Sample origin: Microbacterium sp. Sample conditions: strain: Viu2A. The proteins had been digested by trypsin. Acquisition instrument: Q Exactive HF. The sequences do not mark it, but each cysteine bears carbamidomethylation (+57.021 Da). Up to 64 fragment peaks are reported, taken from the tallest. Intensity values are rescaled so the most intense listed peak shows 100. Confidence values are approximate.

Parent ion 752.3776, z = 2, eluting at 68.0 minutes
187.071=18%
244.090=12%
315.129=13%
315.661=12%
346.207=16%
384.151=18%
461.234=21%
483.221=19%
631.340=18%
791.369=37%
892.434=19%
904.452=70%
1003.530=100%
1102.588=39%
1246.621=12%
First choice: ADAGSVVICGIDQAK (prob. 99%)
Mods: only the fixed ones
Elemental formula: C62H106N18O23S
Calculated mass: 1502.7399 Da
Explained intensity: 90%
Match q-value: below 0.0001
Observed mass: 1502.741 Da
Peak identities:
m/z 187.071: b2
m/z 244.090: internal DQ
m/z 315.129: b4
m/z 346.207: y3
m/z 384.151: b5-18
m/z 461.234: y4
m/z 483.221: b6-18
m/z 631.340: y6
m/z 791.369: y7
m/z 904.452: y8
m/z 1003.530: y9
m/z 1102.588: y10